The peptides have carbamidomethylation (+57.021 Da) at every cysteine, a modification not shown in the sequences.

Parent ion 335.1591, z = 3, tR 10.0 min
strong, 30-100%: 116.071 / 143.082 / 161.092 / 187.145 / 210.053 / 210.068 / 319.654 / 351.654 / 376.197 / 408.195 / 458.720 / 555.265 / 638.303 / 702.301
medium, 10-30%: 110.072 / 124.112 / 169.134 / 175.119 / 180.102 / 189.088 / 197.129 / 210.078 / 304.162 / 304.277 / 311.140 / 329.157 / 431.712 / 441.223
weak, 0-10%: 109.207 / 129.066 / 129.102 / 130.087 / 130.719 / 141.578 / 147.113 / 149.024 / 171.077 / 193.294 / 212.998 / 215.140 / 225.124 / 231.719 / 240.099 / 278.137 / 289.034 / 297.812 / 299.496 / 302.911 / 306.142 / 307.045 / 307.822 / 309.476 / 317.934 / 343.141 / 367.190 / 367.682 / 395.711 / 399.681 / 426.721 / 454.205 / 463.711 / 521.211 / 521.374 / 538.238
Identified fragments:
y1 +R 175.119
y2 +E 304.162
y3 +H 441.223
y4 +N 555.265
y4(2+) 278.137
y5 +M[+15.9949] 702.301
y5(2+) 351.654
y6(2+) +L 408.195
y7(2+) +T 458.720
b2 +ST 189.088
y4-NH3 538.238
y5-CH4SO 638.303
y5-CH4SO(2+) 319.654
y5-NH3(2+) 343.141
y6-CH4SO(2+) 376.197
y6-NH3(2+) 399.681
y7-CH4SO(2+) 426.721
b2-H2O 171.077
a2 161.092
precursor-H2O(3+) 329.157
int TL-CO 187.145
int TL-H2O 197.129
int TL 215.140
H immonium 110.072
Putative IDs: {"STLM[+15.9949]NHER": 0.99}
PTMs: oxidation on M4; Theoretical neutral mass: 1002.4553 Da; Mass error: +0.2 ppm; Precursor neutral mass: 1002.455 Da; Residues whose order the peaks leave open: none

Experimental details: Biological source: Homo sapiens. Protein cleavage by trypsin. The fragmentation method was HCD.